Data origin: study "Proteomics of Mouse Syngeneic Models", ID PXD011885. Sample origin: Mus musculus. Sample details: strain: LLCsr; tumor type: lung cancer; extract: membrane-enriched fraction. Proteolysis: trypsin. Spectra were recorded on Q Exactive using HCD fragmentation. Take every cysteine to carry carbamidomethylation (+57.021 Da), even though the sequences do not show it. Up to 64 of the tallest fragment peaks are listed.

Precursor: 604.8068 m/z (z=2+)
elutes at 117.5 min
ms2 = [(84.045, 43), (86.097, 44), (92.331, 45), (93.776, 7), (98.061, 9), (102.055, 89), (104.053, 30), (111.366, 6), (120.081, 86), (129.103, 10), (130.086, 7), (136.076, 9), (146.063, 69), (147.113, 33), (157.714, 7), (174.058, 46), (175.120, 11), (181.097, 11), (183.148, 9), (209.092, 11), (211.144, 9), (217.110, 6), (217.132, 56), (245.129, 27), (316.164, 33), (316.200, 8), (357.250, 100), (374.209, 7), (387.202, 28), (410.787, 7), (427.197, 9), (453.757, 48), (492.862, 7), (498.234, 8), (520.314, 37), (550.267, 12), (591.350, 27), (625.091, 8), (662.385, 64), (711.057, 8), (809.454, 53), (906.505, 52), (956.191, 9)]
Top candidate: (ac)-MEPFAAYPLK
Conf.: 99%
Elemental formula: C58H85N11O15S | Matched intensity: 85% | Stretches of unproven order: P8-L9
Peak annotations: 84.05: E-H2O immonium, 86.10: L/I immonium, 102.06: E immonium, 104.05: M immonium, 120.08: F immonium, 129.10: y1-H2O, 130.09: y1-NH3, 136.08: Y immonium, 146.06: a1, 147.11: y1, 174.06: b1, 183.15: int(PL-CO), 211.14: int(PL), 217.13: int(PF-CO), 245.13: int(PF), 316.16: int(PFA), 357.25: y3, 374.21: int(YPL), 387.20: int(PFAA), 453.76: y8++, 520.31: y4, 550.27: int(PFAAY), 591.35: y5, 662.39: y6, 809.45: y7, 906.51: y8